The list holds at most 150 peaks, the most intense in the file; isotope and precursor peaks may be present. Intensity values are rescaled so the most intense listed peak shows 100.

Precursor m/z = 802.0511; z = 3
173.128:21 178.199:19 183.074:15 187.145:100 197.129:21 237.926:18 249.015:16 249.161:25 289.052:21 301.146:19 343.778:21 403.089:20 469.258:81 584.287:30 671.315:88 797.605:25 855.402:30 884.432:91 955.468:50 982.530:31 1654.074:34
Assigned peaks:
469.258: y3
584.287: y4
671.315: y5
884.432: y7
955.468: y8
197.129: internal-PV
Sequence: WDNPVLYLGYNNANVSDFFR
Estimated probability: 0.90
Modified residues: none; Mass error: +1.3 ppm; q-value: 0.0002; Observed mass: 2403.131 Da; Order not shown by the fragments: W1-N12, N14-V15, F18-R20

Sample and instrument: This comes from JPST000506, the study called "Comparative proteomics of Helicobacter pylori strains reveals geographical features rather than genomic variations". Conditions of this sample: organism: Helicobacter pylori. Proteolytic enzyme: trypsin.